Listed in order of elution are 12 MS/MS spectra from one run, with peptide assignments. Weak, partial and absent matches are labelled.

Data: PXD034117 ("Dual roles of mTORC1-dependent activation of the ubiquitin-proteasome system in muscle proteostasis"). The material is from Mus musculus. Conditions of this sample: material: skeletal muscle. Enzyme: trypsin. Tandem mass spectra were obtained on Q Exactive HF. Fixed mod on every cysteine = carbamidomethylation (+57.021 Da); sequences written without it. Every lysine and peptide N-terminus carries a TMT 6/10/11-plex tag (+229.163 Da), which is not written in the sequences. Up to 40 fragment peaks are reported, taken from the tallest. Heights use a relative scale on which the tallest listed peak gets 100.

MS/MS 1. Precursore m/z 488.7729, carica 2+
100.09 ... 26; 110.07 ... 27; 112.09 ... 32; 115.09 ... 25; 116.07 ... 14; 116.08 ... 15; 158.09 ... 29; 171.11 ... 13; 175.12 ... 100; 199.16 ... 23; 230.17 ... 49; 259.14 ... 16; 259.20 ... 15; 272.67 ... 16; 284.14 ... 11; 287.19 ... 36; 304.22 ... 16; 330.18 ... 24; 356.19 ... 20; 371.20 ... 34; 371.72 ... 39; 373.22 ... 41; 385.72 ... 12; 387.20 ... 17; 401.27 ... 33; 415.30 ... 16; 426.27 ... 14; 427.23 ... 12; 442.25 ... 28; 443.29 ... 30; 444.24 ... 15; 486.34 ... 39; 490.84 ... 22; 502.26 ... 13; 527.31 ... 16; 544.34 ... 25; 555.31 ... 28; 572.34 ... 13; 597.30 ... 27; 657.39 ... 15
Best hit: unidentified

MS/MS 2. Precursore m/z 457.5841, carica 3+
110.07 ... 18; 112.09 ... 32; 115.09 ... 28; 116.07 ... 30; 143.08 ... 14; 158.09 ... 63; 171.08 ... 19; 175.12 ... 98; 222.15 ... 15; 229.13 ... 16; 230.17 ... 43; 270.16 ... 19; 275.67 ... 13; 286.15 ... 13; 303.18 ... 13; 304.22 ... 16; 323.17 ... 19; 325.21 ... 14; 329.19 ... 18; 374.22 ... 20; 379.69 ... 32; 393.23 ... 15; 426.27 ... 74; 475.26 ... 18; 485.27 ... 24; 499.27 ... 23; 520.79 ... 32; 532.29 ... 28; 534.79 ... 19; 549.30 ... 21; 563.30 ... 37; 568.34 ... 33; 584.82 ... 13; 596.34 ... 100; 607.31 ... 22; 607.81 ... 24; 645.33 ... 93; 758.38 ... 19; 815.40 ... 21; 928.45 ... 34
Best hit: unassigned

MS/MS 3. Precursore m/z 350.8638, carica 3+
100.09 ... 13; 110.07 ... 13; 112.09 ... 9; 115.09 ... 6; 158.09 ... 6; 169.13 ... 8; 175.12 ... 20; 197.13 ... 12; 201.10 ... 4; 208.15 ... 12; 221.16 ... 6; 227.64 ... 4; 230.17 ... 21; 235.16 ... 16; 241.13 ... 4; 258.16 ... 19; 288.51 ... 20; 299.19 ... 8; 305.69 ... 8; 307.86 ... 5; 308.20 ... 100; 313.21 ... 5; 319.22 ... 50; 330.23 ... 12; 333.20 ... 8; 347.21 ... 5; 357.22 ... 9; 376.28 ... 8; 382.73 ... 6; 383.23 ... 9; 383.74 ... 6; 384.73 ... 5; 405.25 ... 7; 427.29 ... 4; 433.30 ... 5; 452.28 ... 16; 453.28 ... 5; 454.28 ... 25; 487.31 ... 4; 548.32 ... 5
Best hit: unknown

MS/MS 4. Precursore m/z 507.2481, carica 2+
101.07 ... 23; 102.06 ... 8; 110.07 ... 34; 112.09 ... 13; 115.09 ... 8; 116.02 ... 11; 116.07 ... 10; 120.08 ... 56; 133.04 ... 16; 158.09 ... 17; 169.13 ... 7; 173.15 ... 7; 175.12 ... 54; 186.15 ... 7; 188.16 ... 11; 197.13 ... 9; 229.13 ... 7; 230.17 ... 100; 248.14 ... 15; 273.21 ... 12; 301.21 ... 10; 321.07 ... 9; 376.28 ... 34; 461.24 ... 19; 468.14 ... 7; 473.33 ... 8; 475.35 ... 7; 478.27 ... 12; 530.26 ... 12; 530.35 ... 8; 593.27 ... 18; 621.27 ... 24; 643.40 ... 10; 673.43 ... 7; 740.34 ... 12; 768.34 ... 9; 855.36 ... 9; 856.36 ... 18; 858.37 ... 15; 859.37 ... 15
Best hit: none found

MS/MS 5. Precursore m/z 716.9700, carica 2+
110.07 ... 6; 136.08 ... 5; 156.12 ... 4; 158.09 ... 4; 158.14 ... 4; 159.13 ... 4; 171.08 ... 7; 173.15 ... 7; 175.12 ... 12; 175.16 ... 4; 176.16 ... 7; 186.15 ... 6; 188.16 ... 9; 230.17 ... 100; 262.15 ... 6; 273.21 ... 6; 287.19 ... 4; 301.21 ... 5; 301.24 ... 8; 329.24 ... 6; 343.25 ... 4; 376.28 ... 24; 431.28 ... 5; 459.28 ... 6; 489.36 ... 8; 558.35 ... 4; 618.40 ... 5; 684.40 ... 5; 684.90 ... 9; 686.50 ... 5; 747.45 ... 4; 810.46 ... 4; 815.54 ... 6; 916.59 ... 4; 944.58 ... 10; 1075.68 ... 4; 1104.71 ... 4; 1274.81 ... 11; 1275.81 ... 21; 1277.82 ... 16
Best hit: not identified

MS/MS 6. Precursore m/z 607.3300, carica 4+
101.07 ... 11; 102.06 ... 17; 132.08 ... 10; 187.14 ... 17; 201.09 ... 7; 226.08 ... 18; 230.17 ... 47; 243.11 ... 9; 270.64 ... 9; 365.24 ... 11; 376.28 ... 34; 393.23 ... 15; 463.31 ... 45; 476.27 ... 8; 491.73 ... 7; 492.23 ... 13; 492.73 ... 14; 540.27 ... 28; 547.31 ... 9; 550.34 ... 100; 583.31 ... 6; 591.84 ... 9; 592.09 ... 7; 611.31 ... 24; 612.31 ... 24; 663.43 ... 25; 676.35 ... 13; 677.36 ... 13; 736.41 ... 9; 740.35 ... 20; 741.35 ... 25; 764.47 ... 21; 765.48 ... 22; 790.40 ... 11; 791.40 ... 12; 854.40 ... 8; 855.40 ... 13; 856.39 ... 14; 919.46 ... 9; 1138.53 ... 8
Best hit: MGHADYKNTTGEISSK (good)
Intensity explained: 43%
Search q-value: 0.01
Source protein: Putative Polycomb group protein ASXL2 (Asxl2, Q8BZ32)
Organism: Mus musculus
Ions assigned:
101.07 ... 11 "unknown"; 102.06 ... 17 "imm. E"; 132.08 ... 10 "unknown"; 187.14 ... 17 "unknown"; 201.09 ... 7 "unknown"; 226.08 ... 18 "unknown"; 230.17 ... 47 "cleaved tag"; 243.11 ... 9 "unknown"; 270.64 ... 9 "unknown"; 365.24 ... 11 "unknown"; 376.28 ... 34 "y1"; 393.23 ... 15 "unknown"; 463.31 ... 45 "y2"; 476.27 ... 8 "unknown"; 491.73 ... 7 "unknown"; 492.23 ... 13 "unknown"; 492.73 ... 14 "unknown"; 540.27 ... 28 "unknown"; 547.31 ... 9 "unknown"; 550.34 ... 100 "y3"; 583.31 ... 6 "y9^2"; 591.84 ... 9 "unknown"; 592.09 ... 7 "unknown"; 611.31 ... 24 "unknown"; 612.31 ... 24 "unknown"; 663.43 ... 25 "y4"; 676.35 ... 13 "unknown"; 677.36 ... 13 "unknown"; 736.41 ... 9 "internal YKNT"; 740.35 ... 20 "unknown"; 741.35 ... 25 "b5"; 764.47 ... 21 "unknown"; 765.48 ... 22 "unknown"; 790.40 ... 11 "unknown"; 791.40 ... 12 "unknown"; 854.40 ... 8 "unknown"; 855.40 ... 13 "unknown"; 856.39 ... 14 "unknown"; 919.46 ... 9 "unknown"; 1138.53 ... 8 "unknown"

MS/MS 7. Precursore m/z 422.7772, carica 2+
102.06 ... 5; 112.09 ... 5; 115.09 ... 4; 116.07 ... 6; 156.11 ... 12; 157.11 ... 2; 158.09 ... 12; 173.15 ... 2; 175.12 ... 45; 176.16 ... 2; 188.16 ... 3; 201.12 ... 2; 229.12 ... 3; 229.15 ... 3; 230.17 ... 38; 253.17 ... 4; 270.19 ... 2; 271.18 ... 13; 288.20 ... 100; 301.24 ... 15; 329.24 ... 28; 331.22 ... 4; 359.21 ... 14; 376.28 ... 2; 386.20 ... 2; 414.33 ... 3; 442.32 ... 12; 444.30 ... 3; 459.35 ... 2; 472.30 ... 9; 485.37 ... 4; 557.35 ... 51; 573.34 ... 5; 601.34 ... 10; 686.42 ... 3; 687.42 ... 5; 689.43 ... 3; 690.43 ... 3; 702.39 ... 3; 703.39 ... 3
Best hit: not identified

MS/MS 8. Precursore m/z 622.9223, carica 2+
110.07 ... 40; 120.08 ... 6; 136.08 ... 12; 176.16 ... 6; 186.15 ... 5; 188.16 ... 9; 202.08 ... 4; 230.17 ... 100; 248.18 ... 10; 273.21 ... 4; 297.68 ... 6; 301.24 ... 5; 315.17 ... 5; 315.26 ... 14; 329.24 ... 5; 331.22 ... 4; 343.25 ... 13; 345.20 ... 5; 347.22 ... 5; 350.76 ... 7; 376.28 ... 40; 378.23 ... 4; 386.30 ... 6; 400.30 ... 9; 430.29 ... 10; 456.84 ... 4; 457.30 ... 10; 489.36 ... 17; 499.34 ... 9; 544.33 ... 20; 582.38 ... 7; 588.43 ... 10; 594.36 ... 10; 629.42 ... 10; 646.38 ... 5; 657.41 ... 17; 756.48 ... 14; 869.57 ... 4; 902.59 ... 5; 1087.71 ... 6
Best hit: ISNIVIK (good)
Intensity explained: 58%
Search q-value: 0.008
Source protein: GPI-anchor transamidase component PIGS (Pigs, Q6PD26)
Organism: Mus musculus
Ions assigned:
110.07 ... 40 "unknown"; 120.08 ... 6 "unknown"; 136.08 ... 12 "unknown"; 176.16 ... 6 "unknown"; 186.15 ... 5 "unknown"; 188.16 ... 9 "unknown"; 202.08 ... 4 "unknown"; 230.17 ... 100 "cleaved tag"; 248.18 ... 10 "unknown"; 273.21 ... 4 "unknown"; 297.68 ... 6 "unknown"; 301.24 ... 5 "unknown"; 315.17 ... 5 "internal SNI"; 315.26 ... 14 "a1"; 329.24 ... 5 "unknown"; 331.22 ... 4 "unknown"; 343.25 ... 13 "b1"; 345.20 ... 5 "unknown"; 347.22 ... 5 "unknown"; 350.76 ... 7 "unknown"; 376.28 ... 40 "y1"; 378.23 ... 4 "unknown"; 386.30 ... 6 "unknown"; 400.30 ... 9 "unknown"; 430.29 ... 10 "b2"; 456.84 ... 4 "unknown"; 457.30 ... 10 "unknown"; 489.36 ... 17 "y2"; 499.34 ... 9 "unknown"; 544.33 ... 20 "b3"; 582.38 ... 7 "unknown"; 588.43 ... 10 "y3"; 594.36 ... 10 "unknown"; 629.42 ... 10 "a4"; 646.38 ... 5 "unknown"; 657.41 ... 17 "b4"; 756.48 ... 14 "b5"; 869.57 ... 4 "b6"; 902.59 ... 5 "y6"; 1087.71 ... 6 "unknown"

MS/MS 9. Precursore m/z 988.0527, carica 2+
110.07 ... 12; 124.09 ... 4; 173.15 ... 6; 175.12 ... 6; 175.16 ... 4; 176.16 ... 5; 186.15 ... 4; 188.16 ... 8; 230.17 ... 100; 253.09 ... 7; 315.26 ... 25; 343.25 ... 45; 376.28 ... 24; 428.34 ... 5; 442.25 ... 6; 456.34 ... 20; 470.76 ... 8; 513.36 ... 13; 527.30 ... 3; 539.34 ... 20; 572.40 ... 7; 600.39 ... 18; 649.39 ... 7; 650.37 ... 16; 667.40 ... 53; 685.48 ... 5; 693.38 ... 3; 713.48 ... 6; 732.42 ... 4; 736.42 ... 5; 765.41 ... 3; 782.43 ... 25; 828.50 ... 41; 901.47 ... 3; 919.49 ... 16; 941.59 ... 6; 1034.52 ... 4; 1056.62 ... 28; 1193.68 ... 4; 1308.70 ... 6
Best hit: LLGSLDIDHNQYK as its M+1 isotope (good)
Intensity explained: 80%
Ions assigned:
110.07 ... 12 "imm. H"; 124.09 ... 4 "unknown"; 173.15 ... 6 "unknown"; 175.12 ... 6 "unknown"; 175.16 ... 4 "unknown"; 176.16 ... 5 "unknown"; 186.15 ... 4 "unknown"; 188.16 ... 8 "unknown"; 230.17 ... 100 "cleaved tag"; 253.09 ... 7 "internal DH"; 315.26 ... 25 "a1"; 343.25 ... 45 "b1"; 376.28 ... 24 "y1"; 428.34 ... 5 "a2"; 442.25 ... 6 "unknown"; 456.34 ... 20 "b2"; 470.76 ... 8 "unknown"; 513.36 ... 13 "b3"; 527.30 ... 3 "unknown"; 539.34 ... 20 "y2"; 572.40 ... 7 "a4"; 600.39 ... 18 "b4"; 649.39 ... 7 "y3-H2O"; 650.37 ... 16 "y3-NH3"; 667.40 ... 53 "y3"; 685.48 ... 5 "a5"; 693.38 ... 3 "unknown"; 713.48 ... 6 "b5"; 732.42 ... 4 "unknown"; 736.42 ... 5 "unknown"; 765.41 ... 3 "unknown"; 782.43 ... 25 "unknown"; 828.50 ... 41 "b6"; 901.47 ... 3 "y5-NH3"; 919.49 ... 16 "unknown"; 941.59 ... 6 "b7"; 1034.52 ... 4 "unknown"; 1056.62 ... 28 "b8"; 1193.68 ... 4 "b9"; 1308.70 ... 6 "unknown"

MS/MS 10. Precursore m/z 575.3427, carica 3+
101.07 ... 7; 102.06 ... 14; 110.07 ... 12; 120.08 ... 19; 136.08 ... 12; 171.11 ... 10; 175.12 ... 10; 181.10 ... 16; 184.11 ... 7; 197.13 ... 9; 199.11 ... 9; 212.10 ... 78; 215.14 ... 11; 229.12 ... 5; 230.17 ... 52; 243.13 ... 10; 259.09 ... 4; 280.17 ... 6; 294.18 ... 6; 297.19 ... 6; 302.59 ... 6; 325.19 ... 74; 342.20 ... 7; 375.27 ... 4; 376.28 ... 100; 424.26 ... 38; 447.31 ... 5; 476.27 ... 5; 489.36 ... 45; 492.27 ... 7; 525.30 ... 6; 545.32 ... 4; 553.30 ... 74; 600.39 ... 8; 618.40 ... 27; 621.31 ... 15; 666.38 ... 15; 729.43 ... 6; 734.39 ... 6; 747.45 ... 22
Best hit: no confident match

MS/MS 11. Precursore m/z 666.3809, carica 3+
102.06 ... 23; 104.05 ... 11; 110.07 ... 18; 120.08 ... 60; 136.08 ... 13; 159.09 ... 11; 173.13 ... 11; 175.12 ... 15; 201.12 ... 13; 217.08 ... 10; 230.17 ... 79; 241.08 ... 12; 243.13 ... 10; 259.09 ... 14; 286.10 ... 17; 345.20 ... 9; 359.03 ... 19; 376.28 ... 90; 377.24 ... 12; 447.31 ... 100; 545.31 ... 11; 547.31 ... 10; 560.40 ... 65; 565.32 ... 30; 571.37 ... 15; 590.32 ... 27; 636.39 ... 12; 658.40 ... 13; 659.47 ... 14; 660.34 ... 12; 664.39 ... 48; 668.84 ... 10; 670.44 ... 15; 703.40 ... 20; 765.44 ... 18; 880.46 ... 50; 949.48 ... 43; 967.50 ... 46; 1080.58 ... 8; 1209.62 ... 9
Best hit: unknown

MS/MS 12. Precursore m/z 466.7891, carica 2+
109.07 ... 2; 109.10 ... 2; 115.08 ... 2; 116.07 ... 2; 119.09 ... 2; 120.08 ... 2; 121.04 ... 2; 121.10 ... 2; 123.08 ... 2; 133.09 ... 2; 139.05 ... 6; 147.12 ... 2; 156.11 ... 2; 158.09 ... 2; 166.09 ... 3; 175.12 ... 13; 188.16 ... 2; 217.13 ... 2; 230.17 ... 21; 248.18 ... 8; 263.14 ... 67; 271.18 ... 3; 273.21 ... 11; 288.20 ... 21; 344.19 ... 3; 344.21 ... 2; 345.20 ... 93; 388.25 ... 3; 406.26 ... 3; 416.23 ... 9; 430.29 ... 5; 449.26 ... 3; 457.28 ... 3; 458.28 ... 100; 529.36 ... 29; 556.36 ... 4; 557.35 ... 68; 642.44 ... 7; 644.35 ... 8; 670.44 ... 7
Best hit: no confident match